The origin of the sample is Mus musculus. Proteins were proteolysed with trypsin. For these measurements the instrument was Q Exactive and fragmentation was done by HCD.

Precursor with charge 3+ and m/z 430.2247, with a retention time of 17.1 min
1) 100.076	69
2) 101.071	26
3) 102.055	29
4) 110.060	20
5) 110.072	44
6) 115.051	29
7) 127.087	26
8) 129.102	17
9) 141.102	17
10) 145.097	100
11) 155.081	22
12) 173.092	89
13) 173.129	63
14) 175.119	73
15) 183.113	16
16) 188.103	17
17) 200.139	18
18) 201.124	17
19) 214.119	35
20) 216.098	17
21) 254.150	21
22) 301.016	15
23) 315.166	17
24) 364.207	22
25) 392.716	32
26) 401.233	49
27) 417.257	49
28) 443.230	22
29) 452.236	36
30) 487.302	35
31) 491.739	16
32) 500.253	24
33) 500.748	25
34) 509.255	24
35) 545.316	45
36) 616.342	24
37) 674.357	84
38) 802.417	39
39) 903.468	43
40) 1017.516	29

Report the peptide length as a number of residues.
It contains 10 residues.

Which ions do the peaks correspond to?
175.12 y1
417.26 y2
545.32 y3
674.36 y4
802.42 y5
903.47 y6
452.24 y6²⁺
1017.52 y7
509.26 y7²⁺
173.09 b2
443.23 y6-H2O²⁺
500.25 y7-H2O²⁺
500.75 y7-NH3²⁺
155.08 b2-H2O
254.15 b3-H2O
145.10 a2
173.13 int. TV-CO
183.11 int. TV-H2O
188.10 int. NT-CO
201.12 int. TV
214.12 int. VN
216.10 int. NT
315.17 int. TVN
101.07 imm. Q
102.06 imm. E

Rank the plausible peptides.
ATVNTQEQK(gg)R [near certain]

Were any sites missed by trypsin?
Missed cleavages: none.